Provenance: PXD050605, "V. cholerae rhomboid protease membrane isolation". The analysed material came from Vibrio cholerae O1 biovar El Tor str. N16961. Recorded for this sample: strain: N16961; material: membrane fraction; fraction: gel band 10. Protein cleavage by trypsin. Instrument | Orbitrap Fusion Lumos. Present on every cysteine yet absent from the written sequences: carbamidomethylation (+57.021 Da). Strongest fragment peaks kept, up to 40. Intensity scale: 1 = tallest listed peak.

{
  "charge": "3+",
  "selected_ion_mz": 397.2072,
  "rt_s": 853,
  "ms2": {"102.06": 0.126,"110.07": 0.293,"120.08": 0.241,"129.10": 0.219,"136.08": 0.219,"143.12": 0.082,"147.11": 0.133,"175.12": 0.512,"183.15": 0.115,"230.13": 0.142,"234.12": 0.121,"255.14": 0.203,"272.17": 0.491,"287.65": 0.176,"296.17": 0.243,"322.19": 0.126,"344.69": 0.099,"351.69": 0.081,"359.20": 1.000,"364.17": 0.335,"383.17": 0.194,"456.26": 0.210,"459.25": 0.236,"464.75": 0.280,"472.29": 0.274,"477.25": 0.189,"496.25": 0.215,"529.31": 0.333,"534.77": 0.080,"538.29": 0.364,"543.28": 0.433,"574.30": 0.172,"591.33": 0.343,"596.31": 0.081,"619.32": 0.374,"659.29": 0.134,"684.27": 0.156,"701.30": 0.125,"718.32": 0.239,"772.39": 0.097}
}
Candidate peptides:
1) NFRNEGLSPR (0.99)
Calculated monoisotopic mass: 1188.6000 Da | Error: -0.2 ppm | Intensity explained: 46% | Backbone bonds with an ion: 8 of 9 | Neutral mass: 1188.600 Da | Order not fixed by the main ion series: N4-E5
Assigned peaks: 359.20 y3; 175.12 y1; 272.17 y2; 538.29 y9²⁺; 529.31 y5; 464.75 y8²⁺; 472.29 y4; 120.08 Imm-F; 718.32 b6; 255.14 y2-NH3; 102.06 Imm-E; 701.30 b6-NH3; 234.12 a2; 772.39 y7